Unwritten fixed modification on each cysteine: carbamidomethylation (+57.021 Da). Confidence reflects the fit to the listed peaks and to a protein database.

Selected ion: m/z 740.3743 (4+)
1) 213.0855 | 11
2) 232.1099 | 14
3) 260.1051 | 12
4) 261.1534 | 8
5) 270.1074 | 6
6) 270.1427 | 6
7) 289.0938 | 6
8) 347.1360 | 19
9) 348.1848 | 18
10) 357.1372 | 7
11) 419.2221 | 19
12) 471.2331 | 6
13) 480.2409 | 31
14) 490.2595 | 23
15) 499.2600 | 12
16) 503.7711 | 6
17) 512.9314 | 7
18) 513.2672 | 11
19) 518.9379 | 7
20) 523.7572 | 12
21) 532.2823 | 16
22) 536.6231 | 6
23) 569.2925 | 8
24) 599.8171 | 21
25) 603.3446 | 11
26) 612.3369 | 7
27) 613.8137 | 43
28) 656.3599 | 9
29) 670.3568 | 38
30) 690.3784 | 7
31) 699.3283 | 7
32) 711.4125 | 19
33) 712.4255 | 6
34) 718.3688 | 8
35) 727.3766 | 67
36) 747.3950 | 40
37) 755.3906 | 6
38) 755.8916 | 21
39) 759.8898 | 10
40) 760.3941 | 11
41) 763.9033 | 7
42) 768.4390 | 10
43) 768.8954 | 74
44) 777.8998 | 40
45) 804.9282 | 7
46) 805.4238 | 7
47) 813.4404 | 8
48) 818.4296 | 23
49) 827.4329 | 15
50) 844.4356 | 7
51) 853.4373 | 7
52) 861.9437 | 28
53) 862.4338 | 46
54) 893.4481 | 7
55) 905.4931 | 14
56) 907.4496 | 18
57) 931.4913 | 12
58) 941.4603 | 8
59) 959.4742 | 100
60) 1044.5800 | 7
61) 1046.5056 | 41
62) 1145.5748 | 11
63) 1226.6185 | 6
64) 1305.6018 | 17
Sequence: LRNDLVGHTGYLNTVCVSPDGSLAASGGK
Certainty: very high, 99%
Precursor error: +0.5 ppm; Intensity explained: 75%; Cleavages seen: 22 of 28; Protein match: Uncharacterized protein (PHATRDRAFT_28694, B7G365); Protein positions: 191-219; Species: Phaeodactylum tricornutum; Neutral mass: 2957.468 Da
Explained peaks: {"y3": 261.1534, "y4": 348.1848, "y5": 419.2221, "y6": 490.2595, "y7": 603.3446, "y8": 690.3784, "y9": 747.3950, "y11": 959.4742, "y11(2+)": 480.2409, "y12": 1046.5056, "y12(2+)": 523.7572, "y13": 1145.5748, "y14": 1305.6018, "b4": 499.2600, "b5": 612.3369, "b6": 711.4125, "b7": 768.4390, "b8": 905.4931, "b9(2+)": 503.7711, "b10(2+)": 532.2823, "b11": 1226.6185, "b11(2+)": 613.8137, "b12(2+)": 670.3568, "b13(2+)": 727.3766, "b14(2+)": 777.8998, "b14(3+)": 518.9379, "b15(2+)": 827.4329, "b16(2+)": 907.4496, "y11-18": 941.4603, "y11-18(2+)": 471.2331, "b13-18(2+)": 718.3688, "b14-18(2+)": 768.8954, "b15-18(2+)": 818.4296, "internal PD": 213.0855, "internal VC-28": 232.1099, "internal VC": 260.1051, "internal PDG": 270.1074, "internal CVS": 347.1360, "internal SPDG": 357.1372}

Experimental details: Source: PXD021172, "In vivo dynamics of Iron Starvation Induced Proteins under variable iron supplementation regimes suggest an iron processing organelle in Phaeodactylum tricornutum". The sample derives from Phaeodactylum tricornutum. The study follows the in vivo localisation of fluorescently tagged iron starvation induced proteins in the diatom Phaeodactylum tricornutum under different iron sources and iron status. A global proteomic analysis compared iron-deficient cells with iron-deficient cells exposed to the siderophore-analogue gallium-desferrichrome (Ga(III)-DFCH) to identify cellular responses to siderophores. Sample details: material: cells. The peptides come from proteins digested with trypsin. MS instrument: Q Exactive Plus.